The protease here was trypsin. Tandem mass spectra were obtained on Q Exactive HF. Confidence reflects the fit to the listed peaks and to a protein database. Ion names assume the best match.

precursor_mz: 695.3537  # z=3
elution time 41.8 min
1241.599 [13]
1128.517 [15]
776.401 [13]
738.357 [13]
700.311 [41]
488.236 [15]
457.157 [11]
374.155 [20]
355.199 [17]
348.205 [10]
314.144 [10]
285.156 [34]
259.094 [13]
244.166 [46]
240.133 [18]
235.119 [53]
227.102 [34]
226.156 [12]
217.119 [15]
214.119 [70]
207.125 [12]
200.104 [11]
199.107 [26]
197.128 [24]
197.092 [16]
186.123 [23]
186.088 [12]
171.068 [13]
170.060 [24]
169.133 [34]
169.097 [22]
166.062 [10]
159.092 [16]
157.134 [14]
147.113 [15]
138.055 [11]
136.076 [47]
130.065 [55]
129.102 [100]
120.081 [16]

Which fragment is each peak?
y(1) 147.113
y(2) 244.166
y(4) 488.236
y(6) 700.311
y(10) 1128.517
y(11) 1241.599
y(13)++ 738.357
b(2) 214.119
b(3) 285.156
y(1)-H2O 129.102
y(2)-H2O 226.156
y(3)-H2O 355.199
b(2)-NH3 197.092
a(2) 186.123
int NAQ 314.144
int PHL 348.205
int PDDE 457.157

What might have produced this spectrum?
VNAQPVPHLSNNLPDDEPK (high)

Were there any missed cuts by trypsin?
None present.